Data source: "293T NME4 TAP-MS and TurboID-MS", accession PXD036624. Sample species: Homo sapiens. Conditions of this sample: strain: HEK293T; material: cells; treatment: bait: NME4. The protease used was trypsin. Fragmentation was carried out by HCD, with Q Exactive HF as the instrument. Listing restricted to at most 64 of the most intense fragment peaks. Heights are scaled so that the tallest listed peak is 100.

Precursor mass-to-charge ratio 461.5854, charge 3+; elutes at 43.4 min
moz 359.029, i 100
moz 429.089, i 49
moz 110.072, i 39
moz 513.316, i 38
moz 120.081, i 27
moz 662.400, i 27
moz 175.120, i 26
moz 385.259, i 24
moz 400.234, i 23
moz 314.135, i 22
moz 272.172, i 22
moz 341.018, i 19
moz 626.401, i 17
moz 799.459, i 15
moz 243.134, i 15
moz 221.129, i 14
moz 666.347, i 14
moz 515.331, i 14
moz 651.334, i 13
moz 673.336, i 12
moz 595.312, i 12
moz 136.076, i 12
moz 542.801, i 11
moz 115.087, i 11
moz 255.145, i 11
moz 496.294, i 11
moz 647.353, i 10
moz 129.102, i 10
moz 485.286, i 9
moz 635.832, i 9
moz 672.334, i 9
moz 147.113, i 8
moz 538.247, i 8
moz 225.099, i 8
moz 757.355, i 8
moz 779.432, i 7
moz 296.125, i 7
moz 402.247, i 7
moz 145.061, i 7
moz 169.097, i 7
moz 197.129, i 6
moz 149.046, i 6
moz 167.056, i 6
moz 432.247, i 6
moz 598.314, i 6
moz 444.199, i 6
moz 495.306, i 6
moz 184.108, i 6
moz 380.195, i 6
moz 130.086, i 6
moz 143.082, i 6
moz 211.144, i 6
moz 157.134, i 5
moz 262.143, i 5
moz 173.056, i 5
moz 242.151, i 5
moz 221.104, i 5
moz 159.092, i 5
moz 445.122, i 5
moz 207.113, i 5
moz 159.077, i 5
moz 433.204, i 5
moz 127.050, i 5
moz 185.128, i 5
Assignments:
- y1 +R, 175.12
- y2 +P, 272.17
- y3 +L, 385.26
- y4 +Q, 513.32
- y5 +L, 626.40
- b4, 380.20
- b7 +FTE, 757.36
- y2-NH3, 255.15
- y4-H2O, 495.31
- y4-NH3, 496.29
- a2, 184.11
- Imm-F, 120.08
Peptide: NPPAFTELQLPR (99%)
Molecular formula: C63H99N17O18
Precursor mass error: -0.7 ppm
Backbone bonds with an ion: 6 of 11
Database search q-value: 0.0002
Protein: 2',5'-phosphodiesterase 12 (PDE12, Q6L8Q7)
Measured neutral mass: 1381.734 Da
Stretches of unproven order: N1-A4, F5-E7